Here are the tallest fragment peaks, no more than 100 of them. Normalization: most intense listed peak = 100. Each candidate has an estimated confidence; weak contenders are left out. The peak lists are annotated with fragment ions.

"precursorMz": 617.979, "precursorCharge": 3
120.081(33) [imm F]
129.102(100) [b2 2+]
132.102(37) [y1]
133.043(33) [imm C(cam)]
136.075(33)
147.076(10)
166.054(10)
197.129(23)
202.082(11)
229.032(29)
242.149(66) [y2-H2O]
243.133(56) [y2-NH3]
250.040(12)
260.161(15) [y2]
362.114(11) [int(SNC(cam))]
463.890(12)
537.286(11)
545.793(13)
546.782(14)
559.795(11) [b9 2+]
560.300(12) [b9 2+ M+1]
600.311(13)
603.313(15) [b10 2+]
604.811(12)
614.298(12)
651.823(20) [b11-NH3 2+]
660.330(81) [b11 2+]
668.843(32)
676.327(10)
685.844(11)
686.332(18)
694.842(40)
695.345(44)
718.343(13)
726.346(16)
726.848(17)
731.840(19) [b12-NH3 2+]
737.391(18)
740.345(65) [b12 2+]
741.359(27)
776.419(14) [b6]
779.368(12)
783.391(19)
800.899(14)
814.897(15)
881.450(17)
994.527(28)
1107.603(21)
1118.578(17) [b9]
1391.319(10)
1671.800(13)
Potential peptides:
#1 KKFDEKENVSNC(cam)IQL 99%
Modifications: carbamidomethylation on C12; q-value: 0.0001; Source protein: Malignant T-cell-amplified sequence 1 (MCTS1, Q9ULC4); Species: Homo sapiens; Order not fixed by the main ion series: F3-K6, E7-V9

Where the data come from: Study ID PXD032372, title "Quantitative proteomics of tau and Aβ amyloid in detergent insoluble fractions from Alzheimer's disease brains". The sample originates from Homo sapiens. Experimental condition: material: frontal cortex; clinical group: Alzheimer's disease. The protease used was Lys-N. The spectra come from Orbitrap Eclipse, and fragmentation was by HCD.